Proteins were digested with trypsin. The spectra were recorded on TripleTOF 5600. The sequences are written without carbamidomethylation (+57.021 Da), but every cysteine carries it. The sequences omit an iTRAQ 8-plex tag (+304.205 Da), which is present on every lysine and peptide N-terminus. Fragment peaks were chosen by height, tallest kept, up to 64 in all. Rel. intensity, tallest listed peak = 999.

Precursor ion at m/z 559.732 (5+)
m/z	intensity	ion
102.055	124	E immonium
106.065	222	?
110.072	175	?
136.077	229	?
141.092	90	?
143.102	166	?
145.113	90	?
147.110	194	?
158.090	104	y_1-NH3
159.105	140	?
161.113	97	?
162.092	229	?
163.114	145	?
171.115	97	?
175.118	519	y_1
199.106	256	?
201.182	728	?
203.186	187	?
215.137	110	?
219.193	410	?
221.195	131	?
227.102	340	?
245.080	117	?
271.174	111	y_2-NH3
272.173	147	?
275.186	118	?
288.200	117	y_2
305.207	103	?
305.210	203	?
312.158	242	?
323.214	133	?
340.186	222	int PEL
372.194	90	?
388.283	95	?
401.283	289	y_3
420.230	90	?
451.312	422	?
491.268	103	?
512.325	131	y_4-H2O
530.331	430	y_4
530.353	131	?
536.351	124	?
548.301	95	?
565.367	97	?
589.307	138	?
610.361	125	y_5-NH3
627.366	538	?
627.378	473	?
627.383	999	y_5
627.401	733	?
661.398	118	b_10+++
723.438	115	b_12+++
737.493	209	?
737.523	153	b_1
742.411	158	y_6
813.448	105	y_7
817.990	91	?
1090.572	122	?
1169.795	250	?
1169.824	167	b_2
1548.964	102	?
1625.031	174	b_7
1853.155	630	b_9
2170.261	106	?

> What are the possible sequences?
- KKPTLGSLDEADPELLR 0.99

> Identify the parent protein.
Uncharacterized protein (Ahy_A06g030077, A0A445CV56), residues 160 to 176 (other genes whose proteins hold it: 1).

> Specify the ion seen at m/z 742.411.
The peak at m/z 742.411 is assigned to y_6, which represents the last 6 residues (DPELLR), charge 1+.

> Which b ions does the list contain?
b1, b2, b7, b9, b10 and b12.